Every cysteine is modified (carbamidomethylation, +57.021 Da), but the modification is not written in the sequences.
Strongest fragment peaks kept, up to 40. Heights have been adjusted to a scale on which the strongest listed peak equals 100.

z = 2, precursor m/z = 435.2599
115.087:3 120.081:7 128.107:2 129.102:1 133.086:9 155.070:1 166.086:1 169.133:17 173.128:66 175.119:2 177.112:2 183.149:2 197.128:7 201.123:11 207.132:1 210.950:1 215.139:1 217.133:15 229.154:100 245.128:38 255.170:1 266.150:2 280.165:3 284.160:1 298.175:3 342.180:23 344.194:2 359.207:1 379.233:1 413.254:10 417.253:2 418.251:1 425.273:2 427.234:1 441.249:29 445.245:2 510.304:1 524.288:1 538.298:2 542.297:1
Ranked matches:
1) SLPFPVPL (probable, 95%)
Chemical formula: C44H68N8O10
Matched intensity: 88%
Measured neutral mass: 868.505 Da
Order taken from the database: S1-L2, P7-L8
Assigned peaks:
229.154,y2
425.273,y4
201.123,b2
298.175,b3
445.245,b4
542.297,b5
280.165,b3-H2O
427.234,b4-H2O
524.288,b5-H2O
173.128,a2
169.133,PV-CO internal
197.128,PV internal
217.133,PF-CO internal
245.128,PF internal
342.180,PFP internal
344.194,FPV internal
441.249,PFPV internal
538.298,PFPVP internal
120.081,Imm-F

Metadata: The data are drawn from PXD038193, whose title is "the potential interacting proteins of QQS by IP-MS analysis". Derived from Arabidopsis thaliana. The study looks for proteins that interact with QQS in Arabidopsis anthers at flower stages 12-15. Anthers from plants overexpressing tagged QQS (35S:QQS-Flag or 35S:QQS-GFP) and from wild type were immunoprecipitated with anti-FLAG or anti-GFP and analysed by MS. Wild type serves as the background control for each tag. The sample: material: anthers; time: flower stage 12-15; genotype: QQS overexpression (35S:QQS-Flag); extract: anti-FLAG immunoprecipitation. Protein cleavage by trypsin. The spectra come from LTQ, and fragmentation was by HCD.